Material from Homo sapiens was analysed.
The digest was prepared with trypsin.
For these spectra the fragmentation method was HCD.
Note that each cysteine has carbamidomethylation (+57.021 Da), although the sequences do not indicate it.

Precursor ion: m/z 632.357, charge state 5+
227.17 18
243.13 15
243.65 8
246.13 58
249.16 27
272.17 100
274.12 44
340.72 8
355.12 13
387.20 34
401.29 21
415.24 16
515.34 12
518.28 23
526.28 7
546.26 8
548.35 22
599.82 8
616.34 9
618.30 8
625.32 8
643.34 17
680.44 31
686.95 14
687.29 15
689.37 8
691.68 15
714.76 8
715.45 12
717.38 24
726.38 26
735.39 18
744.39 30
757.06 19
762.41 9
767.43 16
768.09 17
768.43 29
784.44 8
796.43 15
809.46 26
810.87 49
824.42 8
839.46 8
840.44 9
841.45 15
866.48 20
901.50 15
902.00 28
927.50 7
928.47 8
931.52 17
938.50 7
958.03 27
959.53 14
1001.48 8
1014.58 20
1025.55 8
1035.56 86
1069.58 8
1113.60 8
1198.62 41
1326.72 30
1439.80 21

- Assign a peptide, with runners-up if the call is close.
  GKQSLETICLLLAYKIKYPENFFLLR [almost certain, 99%]

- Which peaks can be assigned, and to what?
  * 401.29 = y(3)
* 548.35 = y(4)
* 809.46 = y(6)
* 938.50 = y(7)
* 1035.56 = y(8)
* 518.28 = y(8)^2
* 1198.62 = y(9)
* 599.82 = y(9)^2
* 1326.72 = y(10)
* 1439.80 = y(11)
* 901.50 = y(14)^2
* 1014.58 = y(16)^2
* 643.34 = b(6)
* 744.39 = b(7)
* 726.38 = b(7)-18
* 839.46 = b(8)-18
* 840.44 = b(8)-17
* 387.20 = int ICL
* 902.00 = y(14)^2 iso1

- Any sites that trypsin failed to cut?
  n = 3; after K2, K15 and K17.

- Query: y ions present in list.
  y3, y4, y6, y7, y8, y9, y10, y11, y14 and y16.

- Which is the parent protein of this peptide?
  Serine/threonine-protein phosphatase PP1-alpha catalytic subunit (PPP1CA, P62136), residues 97 to 122; it is shared, with other genes numbering 2.